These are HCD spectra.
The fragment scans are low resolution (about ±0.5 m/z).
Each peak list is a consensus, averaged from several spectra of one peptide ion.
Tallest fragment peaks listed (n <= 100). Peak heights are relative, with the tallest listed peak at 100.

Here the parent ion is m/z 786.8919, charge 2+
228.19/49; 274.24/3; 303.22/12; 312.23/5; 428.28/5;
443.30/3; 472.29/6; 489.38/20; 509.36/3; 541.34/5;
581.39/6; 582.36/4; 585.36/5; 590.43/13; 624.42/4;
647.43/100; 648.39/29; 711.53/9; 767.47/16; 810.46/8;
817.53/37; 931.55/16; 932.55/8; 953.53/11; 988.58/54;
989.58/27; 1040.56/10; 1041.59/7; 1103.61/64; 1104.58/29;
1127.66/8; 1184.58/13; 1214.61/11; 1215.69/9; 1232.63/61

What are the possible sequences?
GLGLEDGNAVGTWQR (prob. 99%)

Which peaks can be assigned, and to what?
b3: 228.19
y2: 303.22
y3-NH3: 472.29
y3: 489.38
b6: 585.36
y4: 590.43
b7-H2O: 624.42
y5: 647.43
y5+i: 648.39
b9-NH3: 810.46
y7: 817.53
y8: 931.55
y8+i: 932.55
y9: 988.58
y9+i: 989.58
y10: 1103.61
y10+i: 1104.58
y11-H2O: 1214.61
y11-H2O+i: 1215.69
y11: 1232.63